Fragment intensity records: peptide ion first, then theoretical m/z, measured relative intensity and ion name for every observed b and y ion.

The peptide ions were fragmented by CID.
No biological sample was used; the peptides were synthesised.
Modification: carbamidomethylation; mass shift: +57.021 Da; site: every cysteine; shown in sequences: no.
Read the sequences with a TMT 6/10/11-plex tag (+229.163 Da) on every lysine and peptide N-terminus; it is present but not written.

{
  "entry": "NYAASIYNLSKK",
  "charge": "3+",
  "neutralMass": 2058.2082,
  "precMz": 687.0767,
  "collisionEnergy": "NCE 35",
  "mass": [344.213,367.270,376.276,410.786,467.328,507.276,524.350,578.314,605.882,649.351,662.424,705.940,733.534,736.383,741.458,776.977,820.566,842.477,849.467,858.508,933.650,1012.530,1047.693,1126.573,1210.756,1239.657,1323.840,1326.689,1410.872],
  "RelativeIntensity": [41,9,45,23,36,50,41,50,68,45,23,27,32,55,45,100,82,32,50,45,27,23,27,18,23,9,9,9,5],
  "label": ["b1","y2(2+)","y1","y3(2+)","y4(2+)","b2","y5(2+)","b3","y6(2+)","b4","y7(2+)","y8(2+)","y2","b5","y9(2+)","y10(2+)","y3","b11(2+)","b6","y11(2+)","y4","b7","y5","b8","y6","b9","y7","b10","y8"]
}

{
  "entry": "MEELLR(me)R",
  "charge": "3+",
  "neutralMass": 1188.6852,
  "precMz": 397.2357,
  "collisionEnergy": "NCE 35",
  "mass": [175.119,229.664,286.206,345.236,350.727,361.211,415.248,458.320,490.253,508.294,571.404,619.296,732.380,845.464],
  "RelativeIntensity": [22,5,100,4,48,7,5,4,30,41,2,48,9,8],
  "label": ["y1","y3(2+)","y4(2+)","y2","y5(2+)","b1","y6(2+)","y3","b2","b6(2+)","y4","b3","b4","b5"]
}

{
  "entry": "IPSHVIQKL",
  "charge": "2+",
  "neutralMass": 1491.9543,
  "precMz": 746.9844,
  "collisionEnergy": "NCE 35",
  "mass": [343.254,483.819,489.360,527.339,575.861,617.418,664.398,681.437,730.502,763.466,829.571,876.550,966.630,1004.609,1053.662,1150.715],
  "RelativeIntensity": [36,4,8,3,24,13,6,21,20,6,9,5,5,4,3,100],
  "label": ["b1","y6(2+)","y2","b3","y8(2+)","y3","b4","b8(2+)","y4","b5","y5","b6","y6","b7","y7","y8"]
}

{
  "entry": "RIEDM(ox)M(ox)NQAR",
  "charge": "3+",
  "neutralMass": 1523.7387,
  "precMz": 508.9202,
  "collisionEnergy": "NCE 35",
  "mass": [314.703,372.216,488.258,640.302,675.821,782.328],
  "RelativeIntensity": [2,7,100,1,2,2],
  "label": ["b3(2+)","b4(2+)","y4","b8(2+)","b9(2+)","y6"]
}

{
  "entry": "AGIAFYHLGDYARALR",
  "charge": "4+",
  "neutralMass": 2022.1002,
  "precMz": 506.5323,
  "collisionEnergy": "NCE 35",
  "mass": [175.119,288.203,301.207,358.229,359.240,375.224,391.216,432.738,445.570,461.249,471.313,495.274,515.341,517.791,518.272,542.350,551.816,555.630,574.974,579.309,580.327,586.378,617.003,637.840,667.852,689.418,719.372,741.386,749.442,776.905,852.482,861.957],
  "RelativeIntensity": [3,1,3,4,5,100,45,3,13,42,13,37,1,46,40,29,12,4,4,5,4,89,6,49,33,37,3,10,3,4,28,2],
  "label": ["y1","y2","b1","b2","y3","y6(2+)","y10(3+)","y7(2+)","y11(3+)","y8(2+)","b3","b7(2+)","y4","y9(2+)","y13(3+)","b4","b8(2+)","b13(3+)","y15(3+)","b14(3+)","b9(2+)","y5","b15(3+)","b10(2+)","y11(2+)","b5","b11(2+)","y12(2+)","y6","y13(2+)","b6","y15(2+)"]
}

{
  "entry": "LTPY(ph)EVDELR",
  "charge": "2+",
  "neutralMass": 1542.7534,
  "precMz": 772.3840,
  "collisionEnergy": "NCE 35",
  "mass": [288.203,316.174,343.254,417.246,444.302,532.273,550.737,601.260,631.341,760.384,784.384,913.427,1003.413,1012.495,1100.466,1127.522,1201.514,1256.565,1369.649],
  "RelativeIntensity": [30,2,36,53,69,8,4,7,14,4,2,13,5,9,100,42,46,30,12],
  "label": ["y2","y5(2+)","b1","y3","b2","y4","y8(2+)","y9(2+)","y5","y6","b4","b5","y7","b6","y8","b7","y9","b8","b9"]
}

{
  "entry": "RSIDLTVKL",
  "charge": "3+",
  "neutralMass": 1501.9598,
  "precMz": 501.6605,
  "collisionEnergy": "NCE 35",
  "mass": [193.639,237.155,245.184,293.697,294.718,345.242,351.211,386.271,401.784,407.753,458.277,459.297,473.303,489.360,507.811,559.355,586.387,588.428,686.440,689.476,701.414,802.560,814.498,915.546,917.587],
  "RelativeIntensity": [2,3,1,3,1,2,100,9,53,12,51,7,17,26,3,2,3,10,6,10,4,38,2,2,1],
  "label": ["b1(2+)","b2(2+)","y2(2+)","b3(2+)","y3(2+)","y4(2+)","b4(2+)","b1","y5(2+)","b5(2+)","b6(2+)","y6(2+)","b2","y2","b7(2+)","y8(2+)","b3","y3","b8(2+)","y4","b4","y5","b5","b6","y6"]
}

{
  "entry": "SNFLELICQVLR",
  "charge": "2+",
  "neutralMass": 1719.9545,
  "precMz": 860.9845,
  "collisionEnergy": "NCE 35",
  "mass": [288.203,317.202,387.271,431.245,515.330,578.314,645.866,675.361,691.398,702.887,788.445,820.440,901.529,933.524,1030.571,1046.608,1143.655,1206.639,1290.724,1334.698,1404.767,1433.766,1546.850],
  "RelativeIntensity": [4,9,5,20,13,38,1,35,39,4,33,100,59,58,46,70,39,14,22,18,25,18,25],
  "label": ["y2","b1","y3","b2","y4","b3","y10(2+)","y5","b4","y11(2+)","y6","b5","y7","b6","y8","b7","y9","b8","y10","b9","y11","b10","b11"]
}

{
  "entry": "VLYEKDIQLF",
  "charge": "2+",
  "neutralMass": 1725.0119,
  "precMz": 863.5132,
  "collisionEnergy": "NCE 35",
  "mass": [329.239,442.323,546.347,603.860,605.386,635.340,660.402,699.398,724.432,734.429,780.974,992.598,1091.687,1121.640,1206.714,1284.704,1319.797,1397.788],
  "RelativeIntensity": [7,6,2,77,10,1,22,17,100,7,40,6,2,4,4,5,4,8],
  "label": ["b1","b2","b5(2+)","b6(2+)","b3","y5","b7(2+)","y9(2+)","b8(2+)","b4","b9(2+)","y6","b5","y7","b6","y8","b7","y9"]
}

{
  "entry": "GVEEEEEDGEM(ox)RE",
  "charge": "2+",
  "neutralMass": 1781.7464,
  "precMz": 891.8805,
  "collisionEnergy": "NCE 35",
  "mass": [451.197,515.303,637.261,644.345,773.388,902.430,1031.473,1146.500,1332.564],
  "RelativeIntensity": [7,13,47,7,13,13,13,100,27],
  "label": ["y3","b3","y5","b4","b5","b6","b7","b8","b10"]
}

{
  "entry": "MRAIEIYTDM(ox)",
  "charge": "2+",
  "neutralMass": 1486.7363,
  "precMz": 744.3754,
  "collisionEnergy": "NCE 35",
  "mass": [281.080,382.128,415.741,472.283,517.312,545.191,553.815,604.339,658.275,661.852,701.433,830.476,943.560,1106.623,1207.671,1322.698],
  "RelativeIntensity": [3,3,6,4,1,5,11,12,2,100,4,10,15,13,4,4],
  "label": ["y2","y3","b5(2+)","b6(2+)","b2","y4","b7(2+)","b8(2+)","y5","b9(2+)","b4","b5","b6","b7","b8","b9"]
}

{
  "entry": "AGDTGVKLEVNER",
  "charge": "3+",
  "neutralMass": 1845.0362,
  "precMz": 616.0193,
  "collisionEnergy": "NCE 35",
  "mass": [175.119,301.207,304.162,358.229,418.204,473.256,517.273,544.329,558.832,574.303,600.871,608.367,631.325,636.877,646.315,665.393,687.401,714.927,730.393,744.915,759.400,771.948,773.425,836.470,1116.657,1200.735],
  "RelativeIntensity": [2,2,1,2,1,51,17,20,5,2,22,2,4,3,4,47,100,16,3,1,5,18,10,47,1,1],
  "label": ["y1","b1","y2","b2","y3","b3","y4","b7(2+)","y7(2+)","b4","b8(2+)","y8(2+)","b5","y9(2+)","y5","b9(2+)","y10(2+)","b10(2+)","b6","y11(2+)","y6","b11(2+)","y12(2+)","b12(2+)","y7","b8"]
}

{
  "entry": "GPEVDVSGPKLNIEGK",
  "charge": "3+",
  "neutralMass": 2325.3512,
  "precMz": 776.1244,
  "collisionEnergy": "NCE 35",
  "mass": [287.192,376.276,433.297,513.287,562.340,612.355,675.424,678.934,707.445,712.911,727.382,750.961,769.453,789.467,800.495,826.451,858.009,883.017,902.551,907.543,913.483,947.538,970.504,972.064,976.049,1020.591,1067.557,1259.809,1356.861,1413.883,1500.915],
  "RelativeIntensity": [3,3,21,17,15,7,11,20,26,25,68,17,3,13,100,40,15,16,11,20,9,21,8,4,5,23,2,1,2,2,2],
  "label": ["b1","y1","y2","b3","y3","b4","y4","y8(2+)","y9(2+)","b10(2+)","b5","y10(2+)","b11(2+)","y5","y11(2+)","b6","y12(2+)","b13(2+)","y6","y13(2+)","b7","b14(2+)","b8","y14(2+)","b15(2+)","y15(2+)","b9","y7","y8","y9","y10"]
}